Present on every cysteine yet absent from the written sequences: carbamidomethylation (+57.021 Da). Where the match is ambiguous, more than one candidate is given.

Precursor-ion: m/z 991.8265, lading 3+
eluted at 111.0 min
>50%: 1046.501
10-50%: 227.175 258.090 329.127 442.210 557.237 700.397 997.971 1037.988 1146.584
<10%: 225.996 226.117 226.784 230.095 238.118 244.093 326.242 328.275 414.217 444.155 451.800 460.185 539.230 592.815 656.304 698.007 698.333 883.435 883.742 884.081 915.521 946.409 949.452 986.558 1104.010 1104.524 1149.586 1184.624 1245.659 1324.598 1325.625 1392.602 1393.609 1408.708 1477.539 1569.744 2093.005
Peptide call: LLVPCALDPPNTNCYVCASKPEVTVR
P(correct): 0.90
Could also be: none
Molecular formula: C128H209N35O40S3 | Calculated monoisotopic mass: 2972.4558 Da | Intensity explained: 79% | Bonds covered: 12 of 25 | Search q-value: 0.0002 | Source protein: SUMO-activating enzyme subunit 2 (Uba2, Q9Z1F9) | Location: 426-451 | Taxon: Mus musculus | Measured neutral mass: 2972.458 Da
Peak assignments: 227.175 b2 | 230.095 int PC-CO | 258.090 int PC | 326.242 b3 | 329.127 int PCA | 442.210 int PCAL | 460.185 int CALD | 557.237 int PCALD | 700.397 y6 | 915.521 y8 | 949.452 y16^2 | 986.558 y9 | 997.971 y17^2 | 1037.988 y18-NH3^2 | 1046.501 y18^2 | 1104.010 y19^2 | 1146.584 y10 | 1245.659 y11 | 1324.598 y23^2 | 1408.708 y12

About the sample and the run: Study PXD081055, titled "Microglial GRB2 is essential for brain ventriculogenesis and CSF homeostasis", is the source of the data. Sample origin: Mus musculus. The peptides come from proteins digested with trypsin. Instrument: Q Exactive Plus, HCD.